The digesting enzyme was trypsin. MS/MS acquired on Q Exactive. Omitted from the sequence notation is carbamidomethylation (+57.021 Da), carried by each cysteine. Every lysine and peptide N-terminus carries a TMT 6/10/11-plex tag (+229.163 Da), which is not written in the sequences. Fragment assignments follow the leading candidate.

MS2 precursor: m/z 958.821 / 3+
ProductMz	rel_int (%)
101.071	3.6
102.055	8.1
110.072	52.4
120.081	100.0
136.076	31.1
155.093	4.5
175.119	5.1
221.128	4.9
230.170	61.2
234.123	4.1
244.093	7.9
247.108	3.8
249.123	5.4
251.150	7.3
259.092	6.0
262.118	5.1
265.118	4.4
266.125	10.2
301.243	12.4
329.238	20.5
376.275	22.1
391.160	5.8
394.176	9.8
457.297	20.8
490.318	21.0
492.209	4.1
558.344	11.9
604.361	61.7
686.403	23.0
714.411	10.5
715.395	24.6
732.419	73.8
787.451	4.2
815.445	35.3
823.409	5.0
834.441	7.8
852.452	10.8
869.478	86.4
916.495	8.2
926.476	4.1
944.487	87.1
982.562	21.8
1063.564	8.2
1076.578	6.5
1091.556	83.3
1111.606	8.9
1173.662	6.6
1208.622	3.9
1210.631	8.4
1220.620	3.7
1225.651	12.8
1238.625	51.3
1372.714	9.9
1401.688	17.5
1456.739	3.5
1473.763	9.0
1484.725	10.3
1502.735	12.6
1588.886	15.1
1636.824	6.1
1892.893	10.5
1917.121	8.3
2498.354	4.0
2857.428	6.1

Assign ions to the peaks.
* 376.275 = y_1+
* 490.318 = y_2+
* 604.361 = y_3+
* 732.419 = y_4+
* 869.478 = y_5+
* 982.562 = y_6+
* 1111.606 = y_7+
* 1225.651 = y_8+
* 1372.714 = y_9+
* 1473.763 = y_10+
* 1636.824 = y_11+
* 329.238 = b_1+
* 457.297 = b_2+
* 558.344 = b_3+
* 686.403 = b_4+
* 815.445 = b_5+
* 944.487 = b_6+
* 1091.556 = b_7+
* 1238.625 = b_8+
* 1401.688 = b_9+
* 1502.735 = b_10+
* 1892.893 = b_13+
* 714.411 = y_4-H2O+
* 715.395 = y_4-NH3+
* 852.452 = y_5-NH3+
* 1208.622 = y_8-NH3+
* 1456.739 = y_10-NH3+
* 926.476 = b_6-H2O+
* 1220.620 = b_8-H2O+
* 1484.725 = b_10-H2O+
* 301.243 = a_1+
* 787.451 = a_5+
* 916.495 = a_6+
* 1063.564 = a_7+
* 1210.631 = a_8+
* 221.128 = int. TF-CO
* 234.123 = int. FN-CO
* 244.093 = int. NE
* 247.108 = int. YT-H2O
* 249.123 = int. TF
* 251.150 = int. LH
* 259.092 = int. EE
* 262.118 = int. FN
* 265.118 = int. YT
* 266.125 = int. HQ
* 391.160 = int. FNE
* 492.209 = int. TFNE
* 101.071 = immonium Q
* 102.055 = immonium E
* 110.072 = immonium H
* 120.081 = immonium F
* 136.076 = immonium Y
* 230.170 = cleaved tag

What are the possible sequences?
VQTQEEFFYTFNELHQNNK [99%]

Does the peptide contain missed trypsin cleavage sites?
It has none.